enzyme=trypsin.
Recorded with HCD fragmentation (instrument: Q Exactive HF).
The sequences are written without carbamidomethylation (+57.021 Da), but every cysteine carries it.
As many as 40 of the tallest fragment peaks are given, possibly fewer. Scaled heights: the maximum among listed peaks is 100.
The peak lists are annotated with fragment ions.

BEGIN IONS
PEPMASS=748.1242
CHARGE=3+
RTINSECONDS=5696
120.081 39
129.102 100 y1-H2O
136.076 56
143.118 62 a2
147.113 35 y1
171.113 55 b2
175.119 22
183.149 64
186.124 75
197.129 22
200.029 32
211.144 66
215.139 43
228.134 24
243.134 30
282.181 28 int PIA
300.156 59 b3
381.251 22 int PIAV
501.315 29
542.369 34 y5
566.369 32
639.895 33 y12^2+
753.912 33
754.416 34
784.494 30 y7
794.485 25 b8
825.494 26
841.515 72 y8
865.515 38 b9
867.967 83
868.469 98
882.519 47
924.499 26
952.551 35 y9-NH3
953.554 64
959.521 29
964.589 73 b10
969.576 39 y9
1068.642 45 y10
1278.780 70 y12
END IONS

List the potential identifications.
AVEVGKPIAVPIVQGLEGPIKK
Confidence: high, 99%

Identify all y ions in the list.
y1, y5, y7, y8, y9, y10 and y12.

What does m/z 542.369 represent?
m/z 542.369, ion y5, the last 5 residues (GPIKK), charge 1+.